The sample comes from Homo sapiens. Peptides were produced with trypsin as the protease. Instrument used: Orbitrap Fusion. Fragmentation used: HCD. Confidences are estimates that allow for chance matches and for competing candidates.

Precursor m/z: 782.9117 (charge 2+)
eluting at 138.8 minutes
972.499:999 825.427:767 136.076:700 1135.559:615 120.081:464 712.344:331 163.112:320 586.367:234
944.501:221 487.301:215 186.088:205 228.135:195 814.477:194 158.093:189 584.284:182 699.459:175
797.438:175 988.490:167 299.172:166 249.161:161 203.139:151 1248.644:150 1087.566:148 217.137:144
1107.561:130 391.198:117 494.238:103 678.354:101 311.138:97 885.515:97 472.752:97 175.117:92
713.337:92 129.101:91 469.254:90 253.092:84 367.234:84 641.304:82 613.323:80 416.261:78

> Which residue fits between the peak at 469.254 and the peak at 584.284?
The residue mass of aspartate (D) is 115.027, which matches the gap of 115.030.

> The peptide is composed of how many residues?
Number of residues: 13.

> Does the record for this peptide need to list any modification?
No modifications to list.

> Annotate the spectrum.
972.499 b8, 825.427 b7, 136.076 imm Y, 1135.559 b9, 120.081 imm F, 712.344 b6, 944.501 a8, 186.088 NA internal, 228.135 LN internal, 158.093 NA-CO internal, 584.284 b5, 299.172 y3-H2O, 203.139 y2, 1248.644 b10, 1107.561 a9, 391.198 YLN internal, 494.238 LHDQ internal, 311.138 FY internal, 469.254 b4, 253.092 HD internal

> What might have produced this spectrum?
  FALHDQLFYLNAL (99%)

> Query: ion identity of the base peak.
That peak, m/z 972.499, is b8: the first 8 residues (FALHDQLF), charge 1+.